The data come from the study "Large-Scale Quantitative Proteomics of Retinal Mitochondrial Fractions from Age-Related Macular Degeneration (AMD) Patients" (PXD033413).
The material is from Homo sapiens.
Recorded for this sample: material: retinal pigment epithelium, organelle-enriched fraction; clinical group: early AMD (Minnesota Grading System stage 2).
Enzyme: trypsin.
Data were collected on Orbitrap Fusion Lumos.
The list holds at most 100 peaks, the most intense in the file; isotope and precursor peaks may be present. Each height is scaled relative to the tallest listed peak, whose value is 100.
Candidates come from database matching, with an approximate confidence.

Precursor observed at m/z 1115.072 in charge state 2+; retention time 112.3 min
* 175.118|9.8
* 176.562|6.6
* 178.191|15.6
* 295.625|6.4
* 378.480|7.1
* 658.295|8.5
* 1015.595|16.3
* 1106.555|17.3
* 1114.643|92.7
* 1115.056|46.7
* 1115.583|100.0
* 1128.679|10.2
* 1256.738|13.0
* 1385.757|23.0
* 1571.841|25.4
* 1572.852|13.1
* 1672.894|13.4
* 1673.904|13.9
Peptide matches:
1. AFNSHTWEQLGTLQLLSQR - 90%
Modified residues: none | Chemical formula: C99H153N29O30 | Calculated monoisotopic mass: 2228.1338 Da | Intensity explained: 37% | Bonds covered: 7 of 18 | Protein match: Protein ABHD14A (ABHD14A, Q9BUJ0) | Protein positions: 104-122 | Neutral mass: 2228.129 Da
Fragment annotation:
y1	175.12
b6	658.30
y9	1015.60
precursor-17^2+	1106.56
y10	1128.68
y11	1256.74
y12	1385.76
y13	1571.84
y13 isotope	1572.85
y14	1672.89
y14 isotope	1673.90